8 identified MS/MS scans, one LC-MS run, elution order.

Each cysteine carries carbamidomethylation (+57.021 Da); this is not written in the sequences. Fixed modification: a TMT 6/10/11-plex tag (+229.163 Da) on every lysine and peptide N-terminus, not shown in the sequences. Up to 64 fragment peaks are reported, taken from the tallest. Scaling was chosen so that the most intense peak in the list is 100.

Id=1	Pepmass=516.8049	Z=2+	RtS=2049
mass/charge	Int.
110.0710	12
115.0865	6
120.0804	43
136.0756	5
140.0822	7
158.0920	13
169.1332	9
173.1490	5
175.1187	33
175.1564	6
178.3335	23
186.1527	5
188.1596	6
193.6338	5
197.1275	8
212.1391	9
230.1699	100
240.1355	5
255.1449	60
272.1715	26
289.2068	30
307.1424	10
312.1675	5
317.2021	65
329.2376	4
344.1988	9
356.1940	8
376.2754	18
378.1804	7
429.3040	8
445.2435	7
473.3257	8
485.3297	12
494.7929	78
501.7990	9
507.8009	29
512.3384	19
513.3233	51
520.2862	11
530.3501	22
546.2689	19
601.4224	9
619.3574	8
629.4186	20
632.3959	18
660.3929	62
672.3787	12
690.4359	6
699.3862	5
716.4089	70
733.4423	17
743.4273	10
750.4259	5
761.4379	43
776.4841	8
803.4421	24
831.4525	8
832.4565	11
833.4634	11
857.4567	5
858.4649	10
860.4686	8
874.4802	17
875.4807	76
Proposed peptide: SPVFTPR
P(correct): 99%
Not ruled out: none in contention
Mods: only the fixed ones; Error: -1.4 ppm; Matched intensity: 58%; Bonds covered: 6 of 6; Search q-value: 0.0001; From protein: Isoform 3 of Guanine nucleotide exchange factor VAV2 (VAV2, P52735-3); Organism: Homo sapiens; Precursor neutral mass: 1031.595 Da; Order taken from the database: none
Explained peaks: F immonium 120.0804; y1-17 158.0920; internal PV-28 169.1332; y1 175.1187; internal PV 197.1275; whole tag 230.1699; y2-17 255.1449; y2 272.1715; a1 289.2068; b1 317.2021; internal PVF 344.1988; y3-17 356.1940; internal PVFT 445.2435; a3 485.3297; precursor-18^2 507.8009; b3 513.3233; y4 520.2862; y5 619.3574; a4 632.3959; b4 660.3929; y6-17 699.3862; y6 716.4089; a5 733.4423; b5-18 743.4273; b5 761.4379

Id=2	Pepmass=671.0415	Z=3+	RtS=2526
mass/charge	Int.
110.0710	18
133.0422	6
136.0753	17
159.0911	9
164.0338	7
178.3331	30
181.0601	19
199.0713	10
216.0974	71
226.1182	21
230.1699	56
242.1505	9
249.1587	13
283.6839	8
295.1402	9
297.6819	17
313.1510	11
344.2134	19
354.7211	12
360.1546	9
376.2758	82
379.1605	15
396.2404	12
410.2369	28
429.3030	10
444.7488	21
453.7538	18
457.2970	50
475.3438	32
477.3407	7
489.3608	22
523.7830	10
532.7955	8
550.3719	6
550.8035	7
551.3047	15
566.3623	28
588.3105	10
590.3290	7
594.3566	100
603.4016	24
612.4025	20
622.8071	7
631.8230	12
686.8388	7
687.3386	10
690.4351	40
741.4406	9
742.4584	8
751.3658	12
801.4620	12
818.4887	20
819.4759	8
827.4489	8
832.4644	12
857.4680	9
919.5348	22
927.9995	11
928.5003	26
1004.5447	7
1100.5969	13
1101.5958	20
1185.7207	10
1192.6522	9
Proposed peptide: NLHPQSWTQSNIK
P(correct): 99%
Not ruled out: none in contention
Mods: only the fixed ones; Error: -1.3 ppm; Matched intensity: 61%; Bonds covered: 11 of 12; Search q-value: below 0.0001; From protein: Leucine--tRNA ligase, mitochondrial (LARS2, Q15031); Organism: Homo sapiens; Precursor neutral mass: 2010.103 Da; Order taken from the database: P4-Q5
Explained peaks: H immonium 110.0710; W immonium 159.0911; internal QS 216.0974; internal PQ 226.1182; whole tag 230.1699; internal PQS-18 295.1402; b3^2 297.6819; internal PQS 313.1510; b1 344.2134; y1 376.2758; b5^2 410.2369; a2 429.3030; b6-18^2 444.7488; b6^2 453.7538; b2 457.2970; y2 489.3608; a3 566.3623; b8-18^2 588.3105; b3 594.3566; y3 603.4016; y4 690.4351; b5-18 801.4620; y5 818.4887; y6 919.5348; y8 1192.6522

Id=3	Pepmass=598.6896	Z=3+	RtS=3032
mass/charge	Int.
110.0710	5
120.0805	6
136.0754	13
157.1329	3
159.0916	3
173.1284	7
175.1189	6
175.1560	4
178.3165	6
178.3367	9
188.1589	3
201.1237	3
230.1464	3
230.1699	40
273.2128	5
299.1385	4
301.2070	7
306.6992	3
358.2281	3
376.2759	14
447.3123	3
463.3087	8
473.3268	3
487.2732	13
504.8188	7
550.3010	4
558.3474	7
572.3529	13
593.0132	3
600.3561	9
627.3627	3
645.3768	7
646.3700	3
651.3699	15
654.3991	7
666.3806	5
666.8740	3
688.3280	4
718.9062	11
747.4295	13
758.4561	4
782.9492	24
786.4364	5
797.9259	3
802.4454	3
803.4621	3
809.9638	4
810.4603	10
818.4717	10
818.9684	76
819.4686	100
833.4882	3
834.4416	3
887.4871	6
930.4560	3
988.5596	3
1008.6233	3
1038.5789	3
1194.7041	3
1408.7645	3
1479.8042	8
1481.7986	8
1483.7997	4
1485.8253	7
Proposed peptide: AGEIWKGMSK
P(correct): 99%
Not ruled out: none in contention
Mods: only the fixed ones; Error: -0.5 ppm; Matched intensity: 30%; Bonds covered: 8 of 9; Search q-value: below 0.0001; From protein: FACT complex subunit SSRP1 (SSRP1, Q08945); Organism: Homo sapiens; Precursor neutral mass: 1793.047 Da; Order taken from the database: G7-M8
Explained peaks: W immonium 159.0916; whole tag 230.1699; a1 273.2128; b1 301.2070; b2 358.2281; y1 376.2759; y2 463.3087; b3 487.2732; y5^2 504.8188; b6^2 572.3529; precursor-17^3 593.0132; b4 600.3561; y4 651.3699; y7^2 654.3991; b8^2 666.3806; y9^2 747.4295; b5 786.4364; y5 1008.6233; y6 1194.7041

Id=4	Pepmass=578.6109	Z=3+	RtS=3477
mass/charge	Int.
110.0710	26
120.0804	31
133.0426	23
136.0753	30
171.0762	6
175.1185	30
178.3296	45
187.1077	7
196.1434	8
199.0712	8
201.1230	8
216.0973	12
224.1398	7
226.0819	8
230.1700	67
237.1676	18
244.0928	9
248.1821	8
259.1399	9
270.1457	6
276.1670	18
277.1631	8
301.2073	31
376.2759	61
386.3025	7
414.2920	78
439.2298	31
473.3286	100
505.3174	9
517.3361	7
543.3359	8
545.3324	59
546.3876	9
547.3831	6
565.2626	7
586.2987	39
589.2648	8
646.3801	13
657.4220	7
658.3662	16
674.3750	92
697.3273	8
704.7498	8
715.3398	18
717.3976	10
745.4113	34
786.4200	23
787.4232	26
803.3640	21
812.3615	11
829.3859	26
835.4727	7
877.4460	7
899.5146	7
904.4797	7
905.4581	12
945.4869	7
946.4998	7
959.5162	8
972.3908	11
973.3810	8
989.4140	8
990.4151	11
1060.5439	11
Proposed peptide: ALMEACNEFYTR
P(correct): 99%
Not ruled out: none in contention
Mods: only the fixed ones; Error: -0.4 ppm; Matched intensity: 55%; Bonds covered: 11 of 11; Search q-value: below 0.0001; From protein: Poly [ADP-ribose] polymerase 2 (PARP2, Q9UGN5); Organism: Homo sapiens; Precursor neutral mass: 1732.811 Da; Order taken from the database: none
Explained peaks: F immonium 120.0804; C(cam) immonium 133.0426; Y immonium 136.0753; y1 175.1185; internal NE-28 216.0973; internal NE-18 226.0819; whole tag 230.1700; internal NE 244.0928; y2-17 259.1399; y2 276.1670; b1 301.2073; b2 414.2920; y3 439.2298; a3 517.3361; b3 545.3324; y4 586.2987; a4 646.3801; b4 674.3750; y5-18 697.3273; y5 715.3398; b5 745.4113; y6-17 812.3615; y6 829.3859; y7-17 972.3908; y7 989.4140

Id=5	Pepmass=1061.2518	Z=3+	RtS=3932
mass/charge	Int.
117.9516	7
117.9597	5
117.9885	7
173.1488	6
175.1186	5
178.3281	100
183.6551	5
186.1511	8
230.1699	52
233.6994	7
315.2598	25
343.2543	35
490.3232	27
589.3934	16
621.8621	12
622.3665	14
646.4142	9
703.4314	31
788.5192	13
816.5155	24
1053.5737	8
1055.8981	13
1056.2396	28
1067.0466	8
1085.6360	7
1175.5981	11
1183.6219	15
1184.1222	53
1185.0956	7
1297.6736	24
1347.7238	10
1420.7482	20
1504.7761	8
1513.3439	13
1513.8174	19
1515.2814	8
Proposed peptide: IFVGGIPHNCGETELREYFKK
P(correct): 90%
Not ruled out: none in contention
Mods: only the fixed ones; Error: -0.8 ppm; Matched intensity: 38%; Bonds covered: 6 of 20; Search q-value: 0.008; From protein: DAZ-associated protein 1 (DAZAP1, Q96EP5); Organism: Homo sapiens; Precursor neutral mass: 3180.734 Da; Order taken from the database: P7-K21
Explained peaks: whole tag 230.1699; a1 315.2598; b1 343.2543; b2 490.3232; b3 589.3934; b4 646.4142; b5 703.4314; a6 788.5192; b6 816.5155; y15^2 1183.6219

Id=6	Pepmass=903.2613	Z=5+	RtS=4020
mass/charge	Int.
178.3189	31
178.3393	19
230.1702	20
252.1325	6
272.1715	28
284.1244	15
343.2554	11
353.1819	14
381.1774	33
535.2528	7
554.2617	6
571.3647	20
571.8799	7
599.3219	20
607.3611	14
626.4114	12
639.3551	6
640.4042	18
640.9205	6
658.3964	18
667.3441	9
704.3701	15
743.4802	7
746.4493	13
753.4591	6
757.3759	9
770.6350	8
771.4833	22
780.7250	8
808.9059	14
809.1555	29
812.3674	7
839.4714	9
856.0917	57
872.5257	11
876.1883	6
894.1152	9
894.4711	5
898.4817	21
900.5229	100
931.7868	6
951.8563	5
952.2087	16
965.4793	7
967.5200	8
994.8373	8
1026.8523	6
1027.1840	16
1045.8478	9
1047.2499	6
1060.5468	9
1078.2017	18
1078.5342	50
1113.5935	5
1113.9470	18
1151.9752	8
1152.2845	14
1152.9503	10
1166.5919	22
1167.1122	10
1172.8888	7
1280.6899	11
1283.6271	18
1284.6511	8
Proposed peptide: LLDSLEPPGEPGPSTNIPENDTVDGREEKSASDSSGK
P(correct): 90%
Not ruled out: none in contention
Mods: only the fixed ones; Error: -1.3 ppm; Matched intensity: 57%; Bonds covered: 14 of 36; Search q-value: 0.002; From protein: Protein TFG (TFG, Q92734); Organism: Homo sapiens; Precursor neutral mass: 4511.270 Da; Order taken from the database: L2-D3, P7-E10, P13-S14, T15-I17, P18-E19, N20-D21, T22-D24, G25-D33, S34-K37
Explained peaks: whole tag 230.1702; internal PPG 252.1325; internal PGE 284.1244; b1 343.2554; y5-17^2 353.1819; internal EPPG 381.1774; internal PPGEPG 535.2528; b3 571.3647; y13^3 599.3219; y4 607.3611; b4 658.3964; y16^3 704.3701; a5 743.4802; b5 771.4833; y18^3 780.7250; y20^3 856.0917; a6 872.5257; y13^2 898.4817; b6 900.5229; y23^3 965.4793; y25^3 1026.8523; y25^3 M+1 1027.1840; y26^3 1045.8478; y27^3 1078.2017; y27^3 M+1 1078.5342; b10 1280.6899; y20^2 1283.6271

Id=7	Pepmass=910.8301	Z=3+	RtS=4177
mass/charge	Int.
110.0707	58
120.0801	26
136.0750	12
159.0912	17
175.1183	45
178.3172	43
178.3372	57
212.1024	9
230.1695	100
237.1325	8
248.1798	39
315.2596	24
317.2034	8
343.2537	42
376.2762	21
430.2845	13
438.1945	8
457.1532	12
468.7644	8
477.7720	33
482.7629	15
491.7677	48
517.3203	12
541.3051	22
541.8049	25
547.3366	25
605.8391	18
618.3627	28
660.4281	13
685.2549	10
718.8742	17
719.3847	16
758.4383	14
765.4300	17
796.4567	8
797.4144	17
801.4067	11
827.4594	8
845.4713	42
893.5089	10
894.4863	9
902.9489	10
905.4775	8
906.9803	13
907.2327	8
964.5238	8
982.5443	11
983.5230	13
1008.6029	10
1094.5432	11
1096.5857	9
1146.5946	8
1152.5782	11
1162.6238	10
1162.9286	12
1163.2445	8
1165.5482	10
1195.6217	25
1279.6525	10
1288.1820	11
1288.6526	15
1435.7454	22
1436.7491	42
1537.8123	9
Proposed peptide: LPNFGSHVLTPAEMEAFKQR
P(correct): 90%
Not ruled out: none in contention
Mods: only the fixed ones; Error: -1.6 ppm; Matched intensity: 41%; Bonds covered: 8 of 19; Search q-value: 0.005; From protein: GTPase-activating protein and VPS9 domain-containing protein 1 (GAPVD1, Q14C86); Organism: Homo sapiens; Precursor neutral mass: 2729.468 Da; Order taken from the database: P2-G5, L9-T10, P11-F17, K18-Q19
Explained peaks: H immonium 110.0707; F immonium 120.0801; y1 175.1183; whole tag 230.1695; a1 315.2596; b1 343.2537; b7-18^2 482.7629; b7^2 491.7677; b8^2 541.3051; b8^2 M+1 541.8049; y3 660.4281; b5 758.4383; b6-18 827.4594; b6 845.4713; b7-18 964.5238; y10 1435.7454

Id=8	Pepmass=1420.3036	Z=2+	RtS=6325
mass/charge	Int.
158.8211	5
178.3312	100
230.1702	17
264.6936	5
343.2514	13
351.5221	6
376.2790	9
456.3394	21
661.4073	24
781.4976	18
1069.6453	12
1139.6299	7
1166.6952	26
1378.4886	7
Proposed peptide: LLPIDGANDLFFQPPPLTPTSK
P(correct): 90%
Not ruled out: none in contention
Mods: only the fixed ones; Error: -0.4 ppm; Matched intensity: 52%; Bonds covered: 7 of 21; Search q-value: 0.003; From protein: Protein O-GlcNAcase (OGA, O60502); Organism: Homo sapiens; Precursor neutral mass: 2838.593 Da; Order taken from the database: P3-D5, G6-Q13, P15-T18, P19-S21
Explained peaks: whole tag 230.1702; b1 343.2514; y1 376.2790; b2 456.3394; y4 661.4073; b5 781.4976; y8 1069.6453; y9 1166.6952

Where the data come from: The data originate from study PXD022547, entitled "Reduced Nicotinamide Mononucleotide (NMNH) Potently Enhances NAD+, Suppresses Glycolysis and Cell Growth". Taxon: Homo sapiens. The sample: material: cultured cells. Digested with trypsin. Run on Orbitrap Fusion Lumos, fragmented with HCD.